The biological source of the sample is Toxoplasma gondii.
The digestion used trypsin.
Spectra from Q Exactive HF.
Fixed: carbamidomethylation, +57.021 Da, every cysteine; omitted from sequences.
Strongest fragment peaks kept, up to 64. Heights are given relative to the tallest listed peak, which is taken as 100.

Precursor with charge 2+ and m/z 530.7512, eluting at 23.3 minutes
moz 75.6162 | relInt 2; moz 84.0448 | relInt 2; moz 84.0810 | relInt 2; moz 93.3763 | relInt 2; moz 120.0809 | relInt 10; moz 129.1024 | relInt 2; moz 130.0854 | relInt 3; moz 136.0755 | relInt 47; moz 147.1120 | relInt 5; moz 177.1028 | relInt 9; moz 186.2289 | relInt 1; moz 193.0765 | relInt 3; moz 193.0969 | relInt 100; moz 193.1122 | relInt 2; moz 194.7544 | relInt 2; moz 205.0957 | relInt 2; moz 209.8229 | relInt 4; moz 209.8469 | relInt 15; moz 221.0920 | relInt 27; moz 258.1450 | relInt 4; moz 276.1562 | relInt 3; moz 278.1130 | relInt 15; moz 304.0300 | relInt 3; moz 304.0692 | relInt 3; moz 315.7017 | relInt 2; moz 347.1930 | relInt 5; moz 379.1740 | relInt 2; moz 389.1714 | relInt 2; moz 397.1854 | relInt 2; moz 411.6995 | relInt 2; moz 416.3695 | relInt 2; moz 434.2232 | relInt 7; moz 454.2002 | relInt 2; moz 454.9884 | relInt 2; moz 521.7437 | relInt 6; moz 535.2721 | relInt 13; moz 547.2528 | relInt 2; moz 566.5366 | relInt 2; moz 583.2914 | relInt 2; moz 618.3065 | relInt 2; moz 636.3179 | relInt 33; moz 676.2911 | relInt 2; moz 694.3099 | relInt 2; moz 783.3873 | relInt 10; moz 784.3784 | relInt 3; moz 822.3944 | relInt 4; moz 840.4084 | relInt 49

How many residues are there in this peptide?
It contains 10 residues.

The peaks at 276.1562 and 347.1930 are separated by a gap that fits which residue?
Spacing 71.0368 -> alanine (A), residue mass 71.0371.

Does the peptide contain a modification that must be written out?
No, none to report.

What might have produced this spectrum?
GYGFTTSAEK (very high, 99%)

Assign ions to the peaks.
{"84.0448": "E-H2O immonium", "84.0810": "K-NH3 immonium", "120.0809": "F immonium", "129.1024": "y1-H2O", "130.0854": "y1-NH3", "136.0755": "Y immonium", "147.1120": "y1", "177.1028": "internal GF-CO", "193.0969": "a2", "205.0957": "internal GF", "221.0920": "b2", "258.1450": "y2-H2O", "276.1562": "y2", "278.1130": "b3", "347.1930": "y3", "411.6995": "y8-H2O^2+", "434.2232": "y4", "521.7437": "precursor-H2O^2+", "535.2721": "y5", "618.3065": "y6-H2O", "636.3179": "y6", "783.3873": "y7", "822.3944": "y8-H2O", "840.4084": "y8"}